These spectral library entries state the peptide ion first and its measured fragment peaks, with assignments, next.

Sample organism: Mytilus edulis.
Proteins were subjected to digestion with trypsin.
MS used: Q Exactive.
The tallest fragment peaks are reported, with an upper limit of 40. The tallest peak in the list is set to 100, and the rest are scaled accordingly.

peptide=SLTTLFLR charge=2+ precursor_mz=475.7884
70.066 12
72.081 7
74.060 6 immonium T
84.045 2
84.081 8
86.097 62 immonium L/I
87.056 5
120.081 25 immonium F
128.107 2
129.102 10
130.086 5
136.076 8
147.112 5
155.081 2
169.087 2
173.128 100 a2
175.086 5
175.119 15 y1
185.092 2
201.123 29 b2
215.138 5 LT internal
233.164 6 LF-CO internal
235.107 26
258.142 2
261.160 2 LF internal
268.167 3
271.175 5 y2-NH3
288.202 3 y2
298.176 2
357.717 4
367.197 2
418.246 3 y3-NH3
435.271 16 y3
548.354 20 y4
649.400 21 y5
689.393 8
690.359 2
732.440 2 y6-H2O
750.450 48 y6
760.432 5
Conf.: 99%

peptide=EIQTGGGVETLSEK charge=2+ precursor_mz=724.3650
101.071 70 immonium Q
102.055 13 a1
110.071 19
120.080 31
129.066 22
129.102 72 y1-H2O
130.086 26 y1-NH3
136.075 16
147.112 38 y1
185.091 21
197.128 56
212.102 19
213.087 18
215.138 100 a2
216.078 26
225.123 26 b2-H2O
226.118 22
234.144 12
242.149 15 IQ internal
243.133 15 b2
258.144 14 y2-H2O
353.181 36 b3-H2O
363.186 55 y3
371.190 15 b3
384.149 12
455.223 14
476.271 24 y4
483.216 16
571.289 14
577.317 39 y5
585.290 14
594.299 33 y12-H2O++
681.914 18
706.358 54 y6
862.450 22 y8
919.469 41 y9
976.489 92 y10
1077.539 94 y11
1188.568 23 y12-NH3
1205.582 16
Conf.: 99%

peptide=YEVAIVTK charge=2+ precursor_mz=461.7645
70.065 8
72.081 16 immonium V
84.044 6 immonium E-H2O
84.081 16 immonium K-NH3
86.096 40 immonium L/I
91.054 3
102.055 9 immonium E
104.052 3
110.071 6
119.049 5
120.080 14
127.049 4
129.102 16 y1-H2O
130.085 7 y1-NH3
136.075 100 immonium Y
143.117 4 VA-CO internal
147.112 13 y1
157.133 4 AI-CO internal
159.075 4
171.111 5 VA internal
173.128 4 VT-CO internal
175.118 9
185.127 5 AI internal
201.122 6 VT internal
202.085 5
230.148 4 y2-H2O
232.109 4
248.159 18 y2
265.117 41 a2
284.195 12 VAI internal
293.112 19 b2
300.153 6 EVA internal
347.227 15 y3
359.026 9
413.237 5 EVAI internal
443.228 4
521.277 4
531.348 12 y5
630.415 18 y6
759.455 5 y7
Conf.: 99%

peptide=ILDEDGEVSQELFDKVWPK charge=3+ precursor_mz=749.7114
159.091 18 immonium W
199.180 96 a2
201.123 18 LD-CO internal
217.081 19 DE-CO internal
226.154 21 y2-H2O
227.175 29 b2
229.118 17 LD internal
244.165 100 y2
245.077 26 DE internal
302.097 33 EDG internal
345.139 12 SQE internal
360.104 21 DED internal
417.123 14 DEDG internal
430.245 44 y3
546.168 31
645.238 13
657.408 31 y5
676.341 12
738.898 12
772.429 14 y6
789.427 12
831.422 20 y14++
889.432 17
918.473 12
919.496 28 y7
929.475 14
947.485 33
1010.973 18 y17++
1032.581 16 y8
1033.590 17 y8 isotope
1046.538 16
1133.567 25
1134.554 15
1161.634 24 y9
1232.626 16
1290.686 12
1376.718 56 y11
1475.780 19 y12
1476.780 25 y12 isotope
1591.706 15
Conf.: 99%